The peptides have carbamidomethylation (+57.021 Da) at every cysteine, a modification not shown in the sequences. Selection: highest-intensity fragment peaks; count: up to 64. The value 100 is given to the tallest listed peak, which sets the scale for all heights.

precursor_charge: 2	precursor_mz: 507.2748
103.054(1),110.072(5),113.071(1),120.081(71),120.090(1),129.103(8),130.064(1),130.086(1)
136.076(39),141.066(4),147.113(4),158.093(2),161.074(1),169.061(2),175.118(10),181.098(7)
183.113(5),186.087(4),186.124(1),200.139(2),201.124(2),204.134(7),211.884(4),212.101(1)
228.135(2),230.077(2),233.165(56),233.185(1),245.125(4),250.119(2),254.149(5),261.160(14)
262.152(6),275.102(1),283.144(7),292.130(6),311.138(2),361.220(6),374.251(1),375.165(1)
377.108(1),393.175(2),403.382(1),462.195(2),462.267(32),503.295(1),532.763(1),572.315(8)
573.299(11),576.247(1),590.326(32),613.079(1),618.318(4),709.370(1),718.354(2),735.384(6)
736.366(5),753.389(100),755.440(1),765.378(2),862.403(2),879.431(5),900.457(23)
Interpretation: LFYQTVSR
Conf.: 99%
Modifications: none | Molecular formula: C47H72N12O13 | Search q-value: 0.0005 | Source protein: Nuclease SbcCD subunit D (sbcD, Q18AP4) | Measured neutral mass: 1012.535 Da
Fragment matches:
* 175.118 = y1
* 262.152 = y2
* 361.220 = y3
* 462.267 = y4
* 590.326 = y5
* 753.389 = y6
* 900.457 = y7
* 261.160 = b2
* 158.093 = y1-NH3
* 245.125 = y2-NH3
* 572.315 = y5-H2O
* 573.299 = y5-NH3
* 736.366 = y6-NH3
* 233.165 = a2
* 183.113 = int TV-H2O
* 201.124 = int TV
* 283.144 = int FY-CO
* 292.130 = int YQ
* 311.138 = int FY
* 375.165 = int YQT-H2O
* 393.175 = int YQT
* 120.081 = immonium F
* 136.076 = immonium Y

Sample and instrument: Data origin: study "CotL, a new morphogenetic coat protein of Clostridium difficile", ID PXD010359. The sample derives from Clostridioides difficile 630. The study characterises CotL, a spore coat protein of Clostridioides difficile needed for assembly of the spore coat and exosporium. Shotgun proteomics of purified spores was used to identify spore proteins. Only one run, from strain 630 spores, is deposited here. Sample details: strain: 630; material: spores; extract: total spore proteins, urea 8 M. The enzyme used for digestion was trypsin. How were the spectra acquired? On Q Exactive HF, using HCD.